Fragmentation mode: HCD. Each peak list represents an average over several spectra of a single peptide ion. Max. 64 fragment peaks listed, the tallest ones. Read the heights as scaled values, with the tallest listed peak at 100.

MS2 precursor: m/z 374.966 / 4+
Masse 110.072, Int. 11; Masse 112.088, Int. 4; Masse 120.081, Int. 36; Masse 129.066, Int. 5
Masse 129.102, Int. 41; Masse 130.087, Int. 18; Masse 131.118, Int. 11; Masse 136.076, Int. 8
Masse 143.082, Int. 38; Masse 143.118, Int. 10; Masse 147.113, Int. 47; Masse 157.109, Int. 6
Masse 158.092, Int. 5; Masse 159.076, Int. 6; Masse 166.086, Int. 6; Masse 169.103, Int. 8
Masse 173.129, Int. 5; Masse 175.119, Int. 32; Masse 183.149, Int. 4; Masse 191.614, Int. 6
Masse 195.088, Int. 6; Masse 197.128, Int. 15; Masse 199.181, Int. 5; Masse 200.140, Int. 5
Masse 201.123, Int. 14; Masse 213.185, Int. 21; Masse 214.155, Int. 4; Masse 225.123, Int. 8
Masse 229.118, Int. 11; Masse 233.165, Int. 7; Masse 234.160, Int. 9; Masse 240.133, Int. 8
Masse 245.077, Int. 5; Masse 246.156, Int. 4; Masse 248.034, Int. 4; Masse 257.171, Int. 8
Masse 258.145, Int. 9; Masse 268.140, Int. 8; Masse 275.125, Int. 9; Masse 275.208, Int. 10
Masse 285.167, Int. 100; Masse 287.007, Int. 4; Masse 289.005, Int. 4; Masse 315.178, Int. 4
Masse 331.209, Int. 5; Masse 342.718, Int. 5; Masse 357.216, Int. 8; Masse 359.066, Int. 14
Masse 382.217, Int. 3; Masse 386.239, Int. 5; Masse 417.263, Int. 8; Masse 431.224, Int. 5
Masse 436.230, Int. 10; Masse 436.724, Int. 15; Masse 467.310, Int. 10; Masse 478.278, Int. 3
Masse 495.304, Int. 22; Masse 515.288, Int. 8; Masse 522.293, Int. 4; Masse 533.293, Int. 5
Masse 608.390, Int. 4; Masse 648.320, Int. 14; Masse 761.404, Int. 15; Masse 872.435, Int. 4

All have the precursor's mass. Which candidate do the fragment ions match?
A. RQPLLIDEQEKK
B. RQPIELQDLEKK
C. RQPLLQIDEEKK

Choose C, RQPLLQIDEEKK. In terms of matched b and y ions, the counts are 8 for A, 7 for B and 10 for C.

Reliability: 99%
Fragment assignments:
  285.167 b2
  147.113 y1
  129.102 y1-18
  495.304 b4
  130.087 y1-17
  436.724 y7-17^2
  761.404 y6
  648.320 y5
  201.123 int ID-28
  229.118 int ID
  275.208 y2
  467.310 a4
  436.230 y7-18^2
  258.145 y4-18^2
  257.171 a2
  515.288 y4-18
  268.140 b2-17
  191.614 b3^2
  533.293 y4
  386.239 y3-18
  245.077 int DE
  872.435 y7-17
  112.088 imm. R-17
  608.390 b5
  382.217 b3
  478.278 b4-17